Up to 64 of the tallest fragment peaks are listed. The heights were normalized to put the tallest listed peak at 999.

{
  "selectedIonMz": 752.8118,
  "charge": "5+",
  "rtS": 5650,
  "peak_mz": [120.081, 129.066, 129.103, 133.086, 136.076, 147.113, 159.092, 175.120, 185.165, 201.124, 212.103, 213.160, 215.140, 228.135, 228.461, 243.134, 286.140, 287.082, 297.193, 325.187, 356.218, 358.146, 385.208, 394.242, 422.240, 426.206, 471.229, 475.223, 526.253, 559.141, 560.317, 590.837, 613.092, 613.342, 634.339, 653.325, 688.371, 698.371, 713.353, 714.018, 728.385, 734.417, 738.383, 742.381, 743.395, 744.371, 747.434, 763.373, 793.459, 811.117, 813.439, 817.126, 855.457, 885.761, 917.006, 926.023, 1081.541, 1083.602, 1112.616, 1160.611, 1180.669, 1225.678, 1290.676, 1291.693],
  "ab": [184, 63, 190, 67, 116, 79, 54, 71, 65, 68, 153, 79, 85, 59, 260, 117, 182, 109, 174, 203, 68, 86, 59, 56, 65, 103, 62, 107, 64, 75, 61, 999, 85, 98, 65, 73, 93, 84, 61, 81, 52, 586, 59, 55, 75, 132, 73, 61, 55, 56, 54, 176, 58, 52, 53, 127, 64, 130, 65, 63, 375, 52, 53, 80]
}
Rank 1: IEIMPELADSLVPMEIKPGISLATVSAVLHTKDNK
Confidence in the match: strong, 90%
Modifications: none; Elemental formula: C167H283N41O52S2; Calculated mass: 3759.0202 Da; Precursor error: +0.6 ppm; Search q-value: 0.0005; Organism: Homo sapiens; Precursor neutral mass: 3759.023 Da
Identified fragments: y1-H2O at 129.103, y1 at 147.113, a2 at 215.140, b2 at 243.134, b3 at 356.218, b6 at 713.353, y6 at 742.381, y23+++ at 817.126, y7 at 855.457, y18-H2O++ at 917.006, y18++ at 926.023, b10-H2O at 1081.541, y10 at 1112.616

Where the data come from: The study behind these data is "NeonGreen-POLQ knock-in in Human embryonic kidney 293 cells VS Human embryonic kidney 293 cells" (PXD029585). In terms of species, the sample is from Homo sapiens. Protease for the digest: trypsin. The peptide ions were fragmented by HCD; the mass spectrometer was Orbitrap Exploris 480.